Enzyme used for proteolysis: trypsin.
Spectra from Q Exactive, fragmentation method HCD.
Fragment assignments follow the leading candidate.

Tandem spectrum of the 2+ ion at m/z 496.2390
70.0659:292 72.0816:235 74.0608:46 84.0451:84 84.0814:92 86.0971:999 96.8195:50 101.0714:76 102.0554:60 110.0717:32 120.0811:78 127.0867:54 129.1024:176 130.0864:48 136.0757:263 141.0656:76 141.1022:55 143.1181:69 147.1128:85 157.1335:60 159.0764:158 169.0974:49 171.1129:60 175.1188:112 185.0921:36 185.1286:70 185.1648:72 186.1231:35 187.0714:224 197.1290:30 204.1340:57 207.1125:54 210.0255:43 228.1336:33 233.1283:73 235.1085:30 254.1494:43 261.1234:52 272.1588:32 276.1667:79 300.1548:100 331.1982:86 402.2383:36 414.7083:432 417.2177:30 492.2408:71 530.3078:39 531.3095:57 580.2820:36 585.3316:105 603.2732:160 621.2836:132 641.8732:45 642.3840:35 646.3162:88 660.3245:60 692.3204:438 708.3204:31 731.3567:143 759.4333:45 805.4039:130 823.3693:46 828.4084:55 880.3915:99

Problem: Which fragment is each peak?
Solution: 147.1128 y1 +K | 331.1982 y3 +PS | 402.2383 y4 +A | 660.3245 y6 +EE | 731.3567 y7 +A | 828.4084 y8 +P | 414.7083 y8^2 | 261.1234 b2 +YP | 129.1024 y1-H2O | 130.0864 y1-NH3 | 233.1283 a2 | 70.0659 immonium P | 84.0451 immonium E-H2O | 84.0814 immonium K-NH3 | 102.0554 immonium E | 136.0757 immonium Y

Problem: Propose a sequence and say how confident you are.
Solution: YPAEEAPSK (firm, 99%)